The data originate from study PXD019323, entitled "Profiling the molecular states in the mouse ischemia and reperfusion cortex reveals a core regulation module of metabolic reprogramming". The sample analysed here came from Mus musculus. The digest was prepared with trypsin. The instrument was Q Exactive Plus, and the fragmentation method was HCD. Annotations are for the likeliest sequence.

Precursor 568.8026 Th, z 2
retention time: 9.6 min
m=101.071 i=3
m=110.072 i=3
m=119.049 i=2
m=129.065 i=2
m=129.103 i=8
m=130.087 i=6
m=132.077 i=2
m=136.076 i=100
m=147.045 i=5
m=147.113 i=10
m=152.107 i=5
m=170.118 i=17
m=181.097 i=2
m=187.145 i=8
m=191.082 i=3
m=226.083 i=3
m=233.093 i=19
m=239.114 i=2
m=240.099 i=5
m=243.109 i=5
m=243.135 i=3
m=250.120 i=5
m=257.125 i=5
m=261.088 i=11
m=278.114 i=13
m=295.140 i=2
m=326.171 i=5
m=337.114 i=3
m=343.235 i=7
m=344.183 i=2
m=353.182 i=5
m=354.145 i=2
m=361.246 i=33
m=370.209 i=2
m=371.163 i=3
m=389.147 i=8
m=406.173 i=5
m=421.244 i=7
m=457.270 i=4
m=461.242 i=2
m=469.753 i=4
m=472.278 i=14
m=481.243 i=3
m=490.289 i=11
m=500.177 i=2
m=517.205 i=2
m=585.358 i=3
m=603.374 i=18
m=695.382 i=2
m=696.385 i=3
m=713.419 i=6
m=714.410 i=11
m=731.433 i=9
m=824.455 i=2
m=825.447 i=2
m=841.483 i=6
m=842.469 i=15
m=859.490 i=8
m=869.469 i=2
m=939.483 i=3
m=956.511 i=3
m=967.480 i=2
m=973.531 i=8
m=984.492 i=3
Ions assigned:
* 101.071 = Q immonium
* 129.103 = y1-H2O+
* 130.087 = y1-NH3+
* 136.076 = Y immonium
* 147.113 = y1+
* 243.109 = internal-NQ
* 243.135 = internal-LE
* 250.120 = a2+
* 257.125 = internal-QQ
* 261.088 = b2-NH3+
* 278.114 = b2+
* 326.171 = internal-EK[hydroxyisobutyryl]-H2O
* 343.235 = y2-H2O+
* 344.183 = internal-EK[hydroxyisobutyryl]
* 361.246 = y2+
* 370.209 = internal-QQL
* 389.147 = b3-NH3+
* 406.173 = b3+
* 421.244 = y6-H2O++
* 457.270 = internal-LEK[hydroxyisobutyryl]
* 472.278 = y3-H2O+
* 490.289 = y3+
* 517.205 = b4-NH3+
* 585.358 = y4-H2O+
* 603.374 = y4+
* 713.419 = y5-H2O+
* 714.410 = y5-NH3+
* 731.433 = y5+
* 841.483 = y6-H2O+
* 842.469 = y6-NH3+
* 859.490 = y6+
* 956.511 = y7-NH3+
* 973.531 = y7+
Sequence: YNQQLEK[hydroxyisobutyryl]K
Confidence in the match: 90%
PTMs: hydroxyisobutyrylation on K7 | Error: +2.9 ppm | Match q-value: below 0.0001 | Neutral mass: 1135.591 Da | Residues the ladder does not order: none